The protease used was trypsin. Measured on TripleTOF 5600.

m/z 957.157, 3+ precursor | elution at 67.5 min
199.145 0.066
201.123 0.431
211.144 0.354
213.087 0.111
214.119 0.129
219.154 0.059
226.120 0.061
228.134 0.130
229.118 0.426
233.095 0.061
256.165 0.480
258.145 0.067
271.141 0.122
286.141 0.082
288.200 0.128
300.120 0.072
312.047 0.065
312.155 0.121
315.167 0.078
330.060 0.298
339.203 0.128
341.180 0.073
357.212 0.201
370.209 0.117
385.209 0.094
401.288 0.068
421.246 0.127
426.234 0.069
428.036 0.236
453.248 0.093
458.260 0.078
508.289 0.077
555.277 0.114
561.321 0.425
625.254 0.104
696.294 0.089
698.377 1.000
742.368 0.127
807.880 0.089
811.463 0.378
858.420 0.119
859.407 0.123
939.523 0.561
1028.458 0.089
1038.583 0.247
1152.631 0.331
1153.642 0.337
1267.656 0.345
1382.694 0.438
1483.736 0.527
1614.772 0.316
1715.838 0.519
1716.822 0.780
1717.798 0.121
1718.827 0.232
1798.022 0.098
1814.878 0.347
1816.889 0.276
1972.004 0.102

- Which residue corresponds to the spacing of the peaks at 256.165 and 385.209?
  The interval measures 129.044 and matches glutamate (E), residue mass 129.043.

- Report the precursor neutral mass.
  First m/z − 1.00728, then × 3: 2868.449 Da.

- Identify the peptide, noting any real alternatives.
  GVVETSLNVGVVTMTDDNVQIHC[Carbamidomethyl]LIR (very high, 99%)

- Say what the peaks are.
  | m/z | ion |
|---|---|
| 199.145 | int. VV |
| 201.123 | int. SL |
| 214.119 | int. NV |
| 228.134 | int. LN |
| 229.118 | int. VE |
| 233.095 | int. TM |
| 256.165 | b3 |
| 271.141 | int. NVG |
| 288.200 | y2 |
| 315.167 | int. SLN |
| 341.180 | y5-NH3++ |
| 357.212 | a4 |
| 370.209 | int. NVGV |
| 385.209 | b4 |
| 401.288 | y3 |
| 555.277 | b6-H2O |
| 561.321 | y4 |
| 698.377 | y5 |
| 742.368 | y12++ |
| 807.880 | y13++ |
| 811.463 | y6 |
| 858.420 | y14++ |
| 939.523 | y7 |
| 1038.583 | y8 |
| 1152.631 | y9 |
| 1153.642 | y9 isotope |
| 1267.656 | y10 |
| 1382.694 | y11 |
| 1483.736 | y12 |
| 1614.772 | y13 |
| 1715.838 | y14 |
| 1717.798 | b17 |
| 1814.878 | y15 |